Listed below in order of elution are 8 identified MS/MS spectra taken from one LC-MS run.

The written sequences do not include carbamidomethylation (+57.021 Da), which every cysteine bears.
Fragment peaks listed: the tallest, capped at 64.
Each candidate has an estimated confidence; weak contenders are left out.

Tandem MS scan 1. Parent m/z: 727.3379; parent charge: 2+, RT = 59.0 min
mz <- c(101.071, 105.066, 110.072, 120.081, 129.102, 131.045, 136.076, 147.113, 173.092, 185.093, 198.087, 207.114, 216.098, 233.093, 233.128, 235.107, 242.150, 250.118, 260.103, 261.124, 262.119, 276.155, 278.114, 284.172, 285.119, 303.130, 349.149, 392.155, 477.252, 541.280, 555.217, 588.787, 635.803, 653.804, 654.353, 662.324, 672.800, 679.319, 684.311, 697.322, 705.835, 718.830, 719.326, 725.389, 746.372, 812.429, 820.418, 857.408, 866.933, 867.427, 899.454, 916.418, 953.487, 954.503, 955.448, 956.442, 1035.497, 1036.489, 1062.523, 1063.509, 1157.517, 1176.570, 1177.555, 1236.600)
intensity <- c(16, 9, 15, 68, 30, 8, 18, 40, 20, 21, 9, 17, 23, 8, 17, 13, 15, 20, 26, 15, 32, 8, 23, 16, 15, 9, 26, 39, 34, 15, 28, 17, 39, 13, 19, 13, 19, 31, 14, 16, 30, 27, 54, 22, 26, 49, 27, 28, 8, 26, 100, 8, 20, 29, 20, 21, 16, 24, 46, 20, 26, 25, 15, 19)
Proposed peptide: [Carbamyl]-SFNYSSALEQHK
Conf.: 99%
PTMs: carbamylation on the N-terminus | Calculated mass: 1452.6634 Da | Protein: Zinc finger protein 62 homolog (ZFP62, Q8NB50) | Protein positions: 513-524 | Measured neutral mass: 1452.661 Da
Matched peaks: 101.071: immonium Q, 110.072: immonium H, 120.081: immonium F, 129.102: y1-H2O, 131.045: b1, 136.076: immonium Y, 147.113: y1, 250.118: a2, 260.103: b2-H2O, 262.119: FN internal, 278.114: b2, 284.172: y2, 392.155: b3, 541.280: y4, 555.217: b4, 588.787: y10++, 653.804: y11-NH3++, 654.353: y5, 662.324: y11++, 718.830: precursor-NH3++, 725.389: y6, 812.429: y7, 899.454: y8, 1062.523: y9, 1176.570: y10

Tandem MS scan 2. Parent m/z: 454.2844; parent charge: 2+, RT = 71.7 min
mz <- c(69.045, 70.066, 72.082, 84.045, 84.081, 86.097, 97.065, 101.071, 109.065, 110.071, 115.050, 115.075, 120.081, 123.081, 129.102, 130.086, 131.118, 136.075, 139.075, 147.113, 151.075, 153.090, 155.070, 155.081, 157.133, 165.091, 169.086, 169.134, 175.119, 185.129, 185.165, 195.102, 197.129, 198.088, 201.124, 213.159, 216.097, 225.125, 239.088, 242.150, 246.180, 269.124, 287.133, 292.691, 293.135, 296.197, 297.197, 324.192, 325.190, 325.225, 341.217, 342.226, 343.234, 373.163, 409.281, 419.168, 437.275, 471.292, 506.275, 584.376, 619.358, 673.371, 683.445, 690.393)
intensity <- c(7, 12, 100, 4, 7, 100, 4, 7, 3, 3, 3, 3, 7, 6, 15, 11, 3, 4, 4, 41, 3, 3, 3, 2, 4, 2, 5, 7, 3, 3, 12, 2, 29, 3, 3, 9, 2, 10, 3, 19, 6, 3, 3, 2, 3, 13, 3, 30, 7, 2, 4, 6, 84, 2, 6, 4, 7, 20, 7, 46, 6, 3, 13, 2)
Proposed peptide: [Gln->pyro-Glu]-QLVLQPVK
Conf.: 99%
PTMs: cyclisation to pyroglutamate on the N-terminus | Calculated mass: 906.5539 Da | Protein: Chromodomain-helicase-DNA-binding protein 8 (CHD8, Q9HCK8) | Protein positions: 247-254 | Measured neutral mass: 906.554 Da
Matched peaks: 70.066: immonium P, 72.082: immonium V, 84.045: a1, 84.081: immonium K-NH3, 86.097: immonium L/I, 101.071: immonium Q, 129.102: y1-H2O, 130.086: y1-NH3, 147.113: y1, 185.165: LV-CO internal, 197.129: a2, 213.159: LV internal, 225.125: b2, 242.150: LQ internal, 246.180: y2, 292.691: y5++, 296.197: a3, 324.192: b3, 325.190: QPV internal, 325.225: y3-H2O, 341.217: VLQ internal, 342.226: y6++, 343.234: y3, 409.281: a4, 437.275: b4, 471.292: y4, 584.376: y5, 683.445: y6

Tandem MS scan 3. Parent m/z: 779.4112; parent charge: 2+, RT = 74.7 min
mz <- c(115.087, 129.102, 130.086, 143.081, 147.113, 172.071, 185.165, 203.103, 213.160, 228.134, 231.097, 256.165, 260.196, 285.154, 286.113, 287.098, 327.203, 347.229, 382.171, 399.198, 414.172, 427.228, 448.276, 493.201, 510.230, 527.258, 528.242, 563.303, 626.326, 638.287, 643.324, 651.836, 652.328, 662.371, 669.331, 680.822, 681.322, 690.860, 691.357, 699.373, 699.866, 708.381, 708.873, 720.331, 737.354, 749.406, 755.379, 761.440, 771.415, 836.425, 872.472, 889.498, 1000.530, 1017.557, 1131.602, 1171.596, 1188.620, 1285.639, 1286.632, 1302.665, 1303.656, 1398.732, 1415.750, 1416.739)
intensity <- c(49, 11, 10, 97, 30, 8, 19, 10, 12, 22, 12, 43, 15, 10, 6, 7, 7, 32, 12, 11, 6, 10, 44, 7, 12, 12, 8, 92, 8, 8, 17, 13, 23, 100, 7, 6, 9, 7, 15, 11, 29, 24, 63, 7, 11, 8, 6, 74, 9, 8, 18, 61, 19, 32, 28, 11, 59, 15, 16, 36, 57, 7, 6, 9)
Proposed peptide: [Carbamyl]-VLNGNQQVVDTSLK
Conf.: 90%
PTMs: carbamylation on the N-terminus | Calculated mass: 1556.8158 Da | Protein: FMR1-interacting protein NUFIP2 (NUFIP2, Q7Z417) | Protein positions: 123-136 | Measured neutral mass: 1556.808 Da
Matched peaks: 115.087: a1, 129.102: y1-H2O, 130.086: y1-NH3, 143.081: b1, 147.113: y1, 172.071: NG internal, 228.134: LN internal, 256.165: b2, 260.196: y2, 285.154: LNG internal, 286.113: NGN internal, 327.203: QVV internal, 347.229: y3, 399.198: LNGN internal, 414.172: NGNQ internal, 427.228: b4, 448.276: y4, 563.303: y5, 643.324: y12-NH3++, 651.836: y12++, 662.371: y6, 669.331: b6, 699.373: y13-H2O++, 699.866: y13-NH3++, 708.381: y13++, 761.440: y7, 872.472: y8-NH3, 889.498: y8, 1000.530: y9-NH3, 1017.557: y9, 1131.602: y10, 1171.596: y11-NH3, 1188.620: y11, 1285.639: y12-NH3, 1286.632: y12-NH3 isotope, 1302.665: y12, 1398.732: y13-NH3, 1415.750: y13

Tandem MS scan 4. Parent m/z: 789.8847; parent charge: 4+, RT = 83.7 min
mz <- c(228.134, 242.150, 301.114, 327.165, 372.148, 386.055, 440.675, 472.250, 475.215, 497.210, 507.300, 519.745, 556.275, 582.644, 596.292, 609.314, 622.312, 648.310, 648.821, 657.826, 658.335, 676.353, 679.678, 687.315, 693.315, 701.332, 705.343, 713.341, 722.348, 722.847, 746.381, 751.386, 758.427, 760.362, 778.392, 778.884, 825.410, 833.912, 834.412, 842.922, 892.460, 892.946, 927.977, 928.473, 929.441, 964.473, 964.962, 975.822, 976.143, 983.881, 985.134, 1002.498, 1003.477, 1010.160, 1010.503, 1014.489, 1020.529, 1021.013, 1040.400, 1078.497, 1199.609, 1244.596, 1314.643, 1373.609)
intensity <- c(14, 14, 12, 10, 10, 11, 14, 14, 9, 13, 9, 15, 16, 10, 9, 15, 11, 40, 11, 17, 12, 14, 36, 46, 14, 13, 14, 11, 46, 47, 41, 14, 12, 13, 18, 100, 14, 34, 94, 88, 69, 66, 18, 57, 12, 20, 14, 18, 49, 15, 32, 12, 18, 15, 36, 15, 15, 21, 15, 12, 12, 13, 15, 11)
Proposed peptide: [Carbamyl]-STGDSLRLEDGQAVQLEDGTTAFIHHTSK
Conf.: 90%
PTMs: carbamylation on the N-terminus | Calculated mass: 3155.5119 Da | Protein: Zinc finger protein 143 (ZNF143, P52747) | Protein positions: 96-124 | Measured neutral mass: 3155.510 Da
Matched peaks: 228.134: VQ internal, 242.150: QL internal, 301.114: DGQ internal, 472.250: y4, 609.314: y5, 648.821: y12-H2O++, 657.826: y12++, 687.315: b13++, 713.341: y13-H2O++, 722.348: y13++, 722.847: y13++ isotope, 760.362: b7, 778.884: y14++, 833.912: y15-H2O++, 834.412: y15-NH3++, 842.922: y15++, 892.460: y16++, 927.977: y17++, 975.822: y27+++, 1002.498: b9, 1020.529: y19++, 1199.609: y11, 1314.643: y12, 1373.609: b13

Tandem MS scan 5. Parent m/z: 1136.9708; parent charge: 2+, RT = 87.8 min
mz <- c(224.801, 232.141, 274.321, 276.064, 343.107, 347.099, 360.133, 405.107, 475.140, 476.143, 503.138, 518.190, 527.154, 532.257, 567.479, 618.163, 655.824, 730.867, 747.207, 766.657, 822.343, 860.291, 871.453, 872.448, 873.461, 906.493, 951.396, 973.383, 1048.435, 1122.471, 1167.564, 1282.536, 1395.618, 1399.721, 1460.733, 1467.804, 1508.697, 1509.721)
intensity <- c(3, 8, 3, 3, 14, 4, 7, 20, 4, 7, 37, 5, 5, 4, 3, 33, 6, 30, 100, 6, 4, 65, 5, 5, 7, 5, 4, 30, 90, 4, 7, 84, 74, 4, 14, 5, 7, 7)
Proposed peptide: CQACDEIIFSPECTEAEGR picked at isotope +1
Conf.: 90%
PTMs: only the fixed ones | Calculated mass: 2270.9242 Da | Protein: Prickle planar cell polarity protein 3 (PRICKLE3, O43900) | Protein positions: 251-269 | Measured neutral mass: 2271.927 Da (M+1 peak)
Matched peaks: 232.141: y2, 276.064: CD internal, 343.107: b3-NH3, 347.099: ACD internal, 360.133: b3, 405.107: CDE internal, 476.143: ACDE internal, 503.138: b4-NH3, 518.190: CDEI internal, 618.163: b5-NH3, 747.207: b6-NH3, 822.343: y7, 860.291: b7-NH3, 973.383: b8-NH3, 1048.435: y9, 1282.536: y11, 1395.618: y12, 1508.697: y13

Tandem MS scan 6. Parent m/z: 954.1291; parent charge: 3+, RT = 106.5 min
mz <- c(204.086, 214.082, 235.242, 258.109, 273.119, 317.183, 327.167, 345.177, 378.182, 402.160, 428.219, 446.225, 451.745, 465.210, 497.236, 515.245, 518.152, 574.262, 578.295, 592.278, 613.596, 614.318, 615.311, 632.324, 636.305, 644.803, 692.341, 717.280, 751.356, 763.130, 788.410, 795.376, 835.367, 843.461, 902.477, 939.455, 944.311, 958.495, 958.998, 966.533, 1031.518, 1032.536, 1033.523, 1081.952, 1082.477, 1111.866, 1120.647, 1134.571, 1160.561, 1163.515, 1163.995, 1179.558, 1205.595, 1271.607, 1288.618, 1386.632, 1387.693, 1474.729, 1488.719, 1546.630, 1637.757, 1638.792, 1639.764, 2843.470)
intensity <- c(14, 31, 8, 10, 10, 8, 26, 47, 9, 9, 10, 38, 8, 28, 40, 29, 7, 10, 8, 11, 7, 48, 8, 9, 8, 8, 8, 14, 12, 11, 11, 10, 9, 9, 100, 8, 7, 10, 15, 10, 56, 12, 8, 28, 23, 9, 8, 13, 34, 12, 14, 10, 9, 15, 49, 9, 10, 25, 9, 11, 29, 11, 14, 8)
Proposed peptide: [Carbamyl]-STITSVYQNSVYSVQEEPLNLSCAK
Conf.: 99%
PTMs: carbamylation on the N-terminus | Calculated mass: 2859.3597 Da | Protein: Zinc finger E-box-binding homeobox 1 (ZEB1, P37275) | Protein positions: 750-774 | Measured neutral mass: 2859.365 Da
Matched peaks: 214.082: b2-H2O, 258.109: QE internal, 317.183: a3, 327.167: b3-H2O, 345.177: b3, 378.182: y3, 428.219: b4-H2O, 446.225: b4, 451.745: y8++, 465.210: y4, 515.245: b5-H2O, 578.295: y5, 614.318: b6-H2O, 632.324: b6, 636.305: y11-NH3++, 644.803: y11++, 692.341: y6, 788.410: y7-NH3, 795.376: b7, 902.477: y8, 1031.518: y9, 1160.561: y10, 1205.595: b11-H2O, 1271.607: y11-NH3, 1288.618: y11, 1386.632: b12, 1387.693: y12, 1474.729: y13, 1637.757: y14

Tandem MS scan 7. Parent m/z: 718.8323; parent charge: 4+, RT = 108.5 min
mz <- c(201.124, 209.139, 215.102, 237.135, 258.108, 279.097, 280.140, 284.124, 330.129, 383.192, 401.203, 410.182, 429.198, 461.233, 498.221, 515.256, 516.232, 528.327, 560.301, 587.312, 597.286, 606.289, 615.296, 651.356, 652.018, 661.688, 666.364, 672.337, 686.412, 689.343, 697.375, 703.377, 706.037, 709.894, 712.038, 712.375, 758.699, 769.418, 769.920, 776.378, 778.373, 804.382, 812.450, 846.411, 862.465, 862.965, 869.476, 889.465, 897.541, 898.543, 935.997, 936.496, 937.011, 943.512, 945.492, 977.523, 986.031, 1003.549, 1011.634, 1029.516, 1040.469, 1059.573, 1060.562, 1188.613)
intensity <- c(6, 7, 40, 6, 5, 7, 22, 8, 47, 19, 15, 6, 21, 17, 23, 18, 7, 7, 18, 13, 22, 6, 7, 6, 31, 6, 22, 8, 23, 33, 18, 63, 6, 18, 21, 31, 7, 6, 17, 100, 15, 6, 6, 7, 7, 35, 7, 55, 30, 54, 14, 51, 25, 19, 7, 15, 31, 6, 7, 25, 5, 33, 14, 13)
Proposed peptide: DVDVSVYDFEEEQQEGLLSEVNAEK picked at isotope +1
Conf.: 90%
PTMs: none | Calculated mass: 2870.2982 Da | Protein: Transcriptional repressor CTCF (CTCF, P49711) | Protein positions: 220-244 | Measured neutral mass: 2871.300 Da (M+1 peak)
Matched peaks: 215.102: b2, 330.129: b3, 401.203: a4, 429.198: b4, 461.233: y4, 498.221: b5-H2O, 516.232: b5, 560.301: y5, 597.286: b6-H2O, 615.296: b6, 689.343: y6, 776.378: y7, 778.373: b7, 889.465: y8, 1040.469: b9, 1059.573: y10, 1188.613: y11

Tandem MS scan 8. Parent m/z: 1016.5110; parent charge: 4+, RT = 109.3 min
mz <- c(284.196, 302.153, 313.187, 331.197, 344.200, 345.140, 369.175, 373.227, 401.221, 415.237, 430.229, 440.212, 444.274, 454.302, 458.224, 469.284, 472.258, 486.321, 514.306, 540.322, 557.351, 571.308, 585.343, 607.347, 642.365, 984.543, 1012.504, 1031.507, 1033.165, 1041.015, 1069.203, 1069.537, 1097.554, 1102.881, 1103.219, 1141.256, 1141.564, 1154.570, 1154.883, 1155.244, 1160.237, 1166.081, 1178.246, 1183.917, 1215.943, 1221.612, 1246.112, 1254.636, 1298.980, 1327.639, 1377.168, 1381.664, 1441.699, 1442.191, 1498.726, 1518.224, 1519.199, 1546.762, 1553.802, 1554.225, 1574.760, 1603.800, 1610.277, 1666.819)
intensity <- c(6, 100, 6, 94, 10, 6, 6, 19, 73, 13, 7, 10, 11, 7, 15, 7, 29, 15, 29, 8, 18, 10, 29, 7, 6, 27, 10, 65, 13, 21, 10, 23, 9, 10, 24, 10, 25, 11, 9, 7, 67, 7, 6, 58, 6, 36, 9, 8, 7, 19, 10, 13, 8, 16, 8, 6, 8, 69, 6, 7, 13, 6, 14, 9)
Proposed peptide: GIMVLAGDTLPIEVYCHLPVMCEDRNLPYVYIPSK
Conf.: 99%
PTMs: only the fixed ones | Calculated mass: 4062.0127 Da | Protein: H/ACA ribonucleoprotein complex subunit 2 (NHP2, Q9NX24) | Protein positions: 77-111 | Measured neutral mass: 4062.015 Da
Matched peaks: 284.196: VLA internal, 302.153: b3, 313.187: y3-H2O, 331.197: y3, 344.200: IMV internal, 345.140: AGDT internal, 373.227: a4, 401.221: b4, 415.237: MVLA internal, 514.306: b5, 557.351: a6, 585.343: b6, 607.347: y5, 642.365: b7, 1031.507: y25+++, 1033.165: b27+++, 1041.015: y17++, 1069.203: y26+++, 1069.537: y26+++ isotope, 1097.554: y18++, 1102.881: y27+++, 1103.219: y27+++ isotope, 1160.237: y29+++, 1166.081: y19++, 1183.917: y30+++, 1221.612: y31+++, 1246.112: y20++, 1254.636: y32+++, 1327.639: y21++, 1377.168: y22++, 1441.699: y23++, 1442.191: y23++ isotope, 1546.762: y25++

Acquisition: Sample species: Homo sapiens. The proteins were cleaved with trypsin. Method used for fragmentation: HCD.